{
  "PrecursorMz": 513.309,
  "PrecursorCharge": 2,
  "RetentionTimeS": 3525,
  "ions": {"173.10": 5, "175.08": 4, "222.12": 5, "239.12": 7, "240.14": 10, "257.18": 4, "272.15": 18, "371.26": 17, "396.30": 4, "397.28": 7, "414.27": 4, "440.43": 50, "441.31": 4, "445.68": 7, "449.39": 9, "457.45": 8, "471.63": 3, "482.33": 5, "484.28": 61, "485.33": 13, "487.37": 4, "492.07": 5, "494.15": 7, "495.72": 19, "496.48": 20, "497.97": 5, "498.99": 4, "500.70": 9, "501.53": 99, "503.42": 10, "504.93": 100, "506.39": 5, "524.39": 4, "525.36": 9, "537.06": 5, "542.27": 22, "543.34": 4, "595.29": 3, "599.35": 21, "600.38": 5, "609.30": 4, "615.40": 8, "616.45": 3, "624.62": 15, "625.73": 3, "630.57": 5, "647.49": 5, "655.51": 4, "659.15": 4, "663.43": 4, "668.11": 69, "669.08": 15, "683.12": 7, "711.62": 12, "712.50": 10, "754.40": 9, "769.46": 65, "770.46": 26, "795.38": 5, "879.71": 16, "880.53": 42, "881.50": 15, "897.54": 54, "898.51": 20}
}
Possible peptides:
- KQGLDIVPR (99%)
Monoisotopic mass: 1024.6029 Da; Matched intensity: 48%; Bonds covered: 7 of 8
Identified fragments: [(175.08, "y1"), (239.12, "b2-H2O"), (240.14, "b2-NH3"), (257.18, "b2"), (272.15, "y2"), (371.26, "y3"), (440.43, "y8-H2O²⁺"), (449.39, "y8²⁺"), (484.28, "y4"), (485.33, "y4 iso1"), (525.36, "b5-NH3"), (542.27, "b5"), (543.34, "b5 iso1"), (599.35, "y5"), (600.38, "y5 iso1"), (655.51, "b6"), (754.40, "b7"), (769.46, "y7"), (770.46, "y7 iso1"), (880.53, "y8-NH3"), (881.50, "y8-NH3 iso1"), (897.54, "y8"), (898.51, "y8 iso1")]

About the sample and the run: Sample organism: Lathyrus oleraceus. The sample: strain: k-3358 (low responsive); material: root; treatment: non-inoculated control; time: 4 weeks growth; medium: non-sterile soil. Proteins were subjected to digestion with trypsin. For these measurements the instrument was LTQ Orbitrap and fragmentation was done by CID. Low-resolution MS/MS; allow 0.5 m/z on fragment masses.